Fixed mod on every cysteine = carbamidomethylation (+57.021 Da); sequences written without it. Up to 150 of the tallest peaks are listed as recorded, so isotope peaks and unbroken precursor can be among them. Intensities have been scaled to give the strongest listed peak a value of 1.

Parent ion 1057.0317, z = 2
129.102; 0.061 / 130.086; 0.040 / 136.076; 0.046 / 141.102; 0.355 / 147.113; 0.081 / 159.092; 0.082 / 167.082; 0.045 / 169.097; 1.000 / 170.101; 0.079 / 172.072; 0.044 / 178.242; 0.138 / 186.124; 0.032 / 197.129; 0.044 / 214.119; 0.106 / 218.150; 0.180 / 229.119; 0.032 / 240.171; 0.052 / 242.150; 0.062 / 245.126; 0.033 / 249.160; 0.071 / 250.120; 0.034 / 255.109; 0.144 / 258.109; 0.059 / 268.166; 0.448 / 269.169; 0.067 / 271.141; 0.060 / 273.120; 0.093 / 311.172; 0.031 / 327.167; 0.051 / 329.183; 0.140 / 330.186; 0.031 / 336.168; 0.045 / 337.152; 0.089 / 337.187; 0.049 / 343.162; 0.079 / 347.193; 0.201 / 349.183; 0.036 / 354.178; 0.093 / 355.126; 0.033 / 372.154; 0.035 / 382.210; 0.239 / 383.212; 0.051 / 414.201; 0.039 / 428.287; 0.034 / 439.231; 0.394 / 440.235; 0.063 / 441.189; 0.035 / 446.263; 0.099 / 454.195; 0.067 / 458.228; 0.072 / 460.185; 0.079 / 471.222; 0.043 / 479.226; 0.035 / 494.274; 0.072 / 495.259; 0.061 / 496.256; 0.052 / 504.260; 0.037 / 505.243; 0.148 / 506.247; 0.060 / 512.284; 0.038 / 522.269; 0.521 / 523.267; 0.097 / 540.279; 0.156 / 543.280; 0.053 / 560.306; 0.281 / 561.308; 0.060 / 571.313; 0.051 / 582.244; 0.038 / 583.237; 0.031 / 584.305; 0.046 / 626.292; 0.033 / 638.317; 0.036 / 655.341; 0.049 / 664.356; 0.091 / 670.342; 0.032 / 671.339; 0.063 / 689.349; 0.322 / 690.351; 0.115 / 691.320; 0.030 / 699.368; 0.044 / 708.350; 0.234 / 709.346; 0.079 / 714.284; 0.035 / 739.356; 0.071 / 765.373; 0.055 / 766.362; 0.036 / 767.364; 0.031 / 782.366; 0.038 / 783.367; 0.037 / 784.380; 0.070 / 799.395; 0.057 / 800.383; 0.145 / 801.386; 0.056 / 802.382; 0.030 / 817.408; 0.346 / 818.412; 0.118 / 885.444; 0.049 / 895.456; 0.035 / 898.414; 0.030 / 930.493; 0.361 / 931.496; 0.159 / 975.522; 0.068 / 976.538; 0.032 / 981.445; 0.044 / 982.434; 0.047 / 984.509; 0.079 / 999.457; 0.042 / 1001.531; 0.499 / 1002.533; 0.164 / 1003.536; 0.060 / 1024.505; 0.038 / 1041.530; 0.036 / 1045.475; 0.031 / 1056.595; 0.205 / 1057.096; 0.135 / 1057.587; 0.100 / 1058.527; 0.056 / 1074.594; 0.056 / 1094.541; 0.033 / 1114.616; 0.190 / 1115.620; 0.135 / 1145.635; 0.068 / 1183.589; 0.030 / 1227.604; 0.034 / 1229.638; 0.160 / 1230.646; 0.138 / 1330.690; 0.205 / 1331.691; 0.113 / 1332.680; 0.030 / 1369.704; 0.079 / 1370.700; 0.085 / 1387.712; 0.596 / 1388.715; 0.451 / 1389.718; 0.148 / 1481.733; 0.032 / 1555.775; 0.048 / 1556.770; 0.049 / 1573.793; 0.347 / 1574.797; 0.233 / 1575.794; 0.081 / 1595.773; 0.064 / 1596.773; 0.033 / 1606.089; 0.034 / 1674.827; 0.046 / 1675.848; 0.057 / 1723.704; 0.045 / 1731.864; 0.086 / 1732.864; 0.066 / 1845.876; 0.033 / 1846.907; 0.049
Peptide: (+26.02)-AAVNGTWGTDIALQENVEAK
Confidence: probable, 90%
Mods: an acetaldehyde adduct on the N-terminus
Mass error: +0.0 ppm
Intensity explained: 77%
Bonds covered: 18 of 19
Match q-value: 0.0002
Measured neutral mass: 2112.049 Da
Annotated peaks: 169.097 -> b2 | 1387.712 -> y13 | 522.269 -> b6-H2O | 1001.531 -> y9 | 1388.715 -> y13 isotope | 268.166 -> b3 | 439.231 -> b5 | 930.493 -> y8 | 141.102 -> a2 | 1573.793 -> y14 | 817.408 -> y7 | 689.349 -> y6 | 560.306 -> y5 | 382.210 -> b4 | 708.350 -> b7-H2O | 1574.797 -> y14 isotope | 1330.690 -> y12 | 347.193 -> y3 | 1114.616 -> y10 | 218.150 -> y2 | 1002.533 -> y9 isotope | 1229.638 -> y11 | 931.496 -> y8 isotope | 540.279 -> b6 | 1389.718 -> y13 2nd isotope | 800.383 -> y7-NH3 | 255.109 -> internal-NGT-H2O | 329.183 -> y3-H2O | 1230.646 -> y11 isotope | 1115.620 -> y10 isotope | 818.412 -> y7 isotope | 690.351 -> y6 isotope | 1331.691 -> y12 isotope | 214.119 -> internal-VN | 446.263 -> y4 | 523.267 -> b6-H2O isotope | 273.120 -> internal-NGT | 1731.864 -> y16 | 1370.700 -> y13-H2O isotope | 159.092 -> W immonium | 147.113 -> y1 | 1575.794 -> y14 2nd isotope | 170.101 -> b2 isotope | 1369.704 -> y13-H2O | 460.185 -> internal-WGTD | 984.509 -> y9-NH3 | 709.346 -> b7-H2O isotope | 343.162 -> internal-ENV | 269.169 -> b3 isotope | 1732.864 -> y16 isotope | 440.235 -> b5 isotope | 671.339 -> y6-H2O | 242.150 -> internal-LQ | 129.102 -> y1-H2O | 561.308 -> y5 isotope | 271.141 -> internal-VNG | 1003.536 -> y9 2nd isotope | 258.109 -> internal-QE | 799.395 -> y7-H2O | 801.386 -> y7-NH3 isotope | 765.373 -> b8-H2O | 543.280 -> y5-NH3 | 240.171 -> a3 | 383.212 -> b4 isotope | 1556.770 -> y14-H2O isotope | 1555.775 -> y14-H2O | 982.434 -> b10-NH3 | 1674.827 -> y15 | 981.445 -> b10-H2O | 172.072 -> internal-NG | 471.222 -> internal-QENV | 999.457 -> b10 | 130.086 -> y1-NH3 | 414.201 -> internal-NVEA | 512.284 -> a6 | 766.362 -> b8-NH3 | 372.154 -> internal-QEN | 186.124 -> internal-VN-CO | 229.119 -> internal-DI | 767.364 -> b8-NH3 isotope | 330.186 -> y3-H2O isotope | 1183.589 -> b12

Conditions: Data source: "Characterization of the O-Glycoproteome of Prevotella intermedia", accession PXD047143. The sample under study is from Prevotella intermedia ATCC 25611 = DSM 20706. Conditions of this sample: strain: ATCC 25611. Digest: trypsin. Mass spectrometer: Orbitrap Fusion Lumos. Fragmentation method: HCD.